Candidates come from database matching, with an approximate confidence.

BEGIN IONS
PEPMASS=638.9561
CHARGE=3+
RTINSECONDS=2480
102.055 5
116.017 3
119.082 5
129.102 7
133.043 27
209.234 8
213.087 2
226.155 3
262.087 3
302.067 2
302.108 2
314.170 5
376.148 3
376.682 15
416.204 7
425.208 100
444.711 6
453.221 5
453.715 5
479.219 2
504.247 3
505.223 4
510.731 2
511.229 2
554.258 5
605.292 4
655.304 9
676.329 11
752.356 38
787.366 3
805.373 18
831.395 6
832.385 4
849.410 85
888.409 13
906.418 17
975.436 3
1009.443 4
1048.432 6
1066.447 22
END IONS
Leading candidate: GVVC(cam)IDEFDKM(ox)TDVDR, weak
Ions assigned:
ion	m/z
y4	504.247
y5	605.292
b4	416.204
a2	129.102
imm. E	102.055
imm. C(cam)	133.043

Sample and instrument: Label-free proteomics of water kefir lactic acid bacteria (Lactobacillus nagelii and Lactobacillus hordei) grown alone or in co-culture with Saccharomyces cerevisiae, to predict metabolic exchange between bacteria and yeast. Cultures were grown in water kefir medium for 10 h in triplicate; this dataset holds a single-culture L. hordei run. Recorded for this sample: organism: Liquorilactobacillus hordei; strain: TMW 1.1822; material: whole culture cells; treatment: none (single culture); time: 10 hour; medium: water kefir medium. Proteolysis was carried out with trypsin. Fragmentation: HCD; instrument: Q Exactive HF.